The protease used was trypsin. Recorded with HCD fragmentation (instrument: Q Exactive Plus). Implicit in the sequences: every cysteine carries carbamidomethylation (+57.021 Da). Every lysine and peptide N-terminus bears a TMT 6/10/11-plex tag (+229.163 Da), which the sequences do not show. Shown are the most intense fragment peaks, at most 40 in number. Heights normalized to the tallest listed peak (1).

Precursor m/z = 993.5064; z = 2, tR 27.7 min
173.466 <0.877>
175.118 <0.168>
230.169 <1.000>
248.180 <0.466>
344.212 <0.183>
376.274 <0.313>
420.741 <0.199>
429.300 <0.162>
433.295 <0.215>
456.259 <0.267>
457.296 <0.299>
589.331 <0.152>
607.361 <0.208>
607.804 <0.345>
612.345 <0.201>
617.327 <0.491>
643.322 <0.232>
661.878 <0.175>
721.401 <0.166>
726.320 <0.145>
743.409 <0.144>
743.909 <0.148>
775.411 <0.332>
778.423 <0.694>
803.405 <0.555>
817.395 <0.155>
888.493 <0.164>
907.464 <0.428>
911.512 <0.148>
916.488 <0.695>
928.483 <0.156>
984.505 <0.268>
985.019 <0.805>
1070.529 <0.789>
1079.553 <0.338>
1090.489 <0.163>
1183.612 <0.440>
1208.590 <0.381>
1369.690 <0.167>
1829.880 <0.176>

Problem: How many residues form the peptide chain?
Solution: 14 residues.

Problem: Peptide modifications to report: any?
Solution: No, none.

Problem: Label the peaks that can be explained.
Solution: [(230.169, "cleaved tag"), (344.212, "b2"), (376.274, "y1"), (429.300, "a3"), (433.295, "y2"), (457.296, "b3"), (589.331, "a4"), (607.361, "y4"), (617.327, "b4"), (721.401, "y5"), (775.411, "a5"), (778.423, "y6"), (803.405, "b5"), (888.493, "a6"), (907.464, "y7"), (916.488, "b6"), (984.505, "p-H2O²⁺"), (1070.529, "y8"), (1079.553, "b7"), (1183.612, "y9"), (1208.590, "b8"), (1369.690, "y10")]

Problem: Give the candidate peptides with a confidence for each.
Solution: GGLCWLYEGNSSGK, 0.99